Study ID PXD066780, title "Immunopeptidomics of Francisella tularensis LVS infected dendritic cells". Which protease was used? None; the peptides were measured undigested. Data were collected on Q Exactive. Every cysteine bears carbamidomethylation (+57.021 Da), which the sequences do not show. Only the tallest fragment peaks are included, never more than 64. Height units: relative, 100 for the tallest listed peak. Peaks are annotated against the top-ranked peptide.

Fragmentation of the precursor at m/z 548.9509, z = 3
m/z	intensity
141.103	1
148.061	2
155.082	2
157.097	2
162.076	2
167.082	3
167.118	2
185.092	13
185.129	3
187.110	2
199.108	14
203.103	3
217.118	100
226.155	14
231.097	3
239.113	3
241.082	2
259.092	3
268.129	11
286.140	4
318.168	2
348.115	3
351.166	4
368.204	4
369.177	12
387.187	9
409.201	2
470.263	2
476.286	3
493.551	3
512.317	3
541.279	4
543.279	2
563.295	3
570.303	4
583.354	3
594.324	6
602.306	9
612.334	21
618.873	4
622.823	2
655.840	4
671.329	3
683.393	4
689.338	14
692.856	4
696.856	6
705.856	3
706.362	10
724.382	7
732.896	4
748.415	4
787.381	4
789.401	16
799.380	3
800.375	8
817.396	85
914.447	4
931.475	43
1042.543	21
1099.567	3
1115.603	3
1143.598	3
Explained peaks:
217.118  y2
318.168  y3
368.204  b3
602.306  b5
689.338  b6
817.396  b7
409.201  b7(2+)
914.447  b8
1042.543  b9
570.303  b10(2+)
199.108  y2-H2O
671.329  b6-H2O
799.380  b7-H2O
800.375  b7-NH3
705.856  b13-H2O(2+)
789.401  a7
543.279  p-NH3(3+)
157.097  int PS-CO
167.082  int PS-H2O
185.092  int PS
203.103  int TT
226.155  int PK
268.129  int PST-H2O
286.140  int PST
387.187  int PSTT
612.334  int PKPSTT
Sequence: NPRSFSQPKPSTTPT
Certainty: 99%
Bond coverage: 9 of 14 | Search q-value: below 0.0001 | From protein: Ataxin-2 (Atxn2, O70305) | Taxon: Mus musculus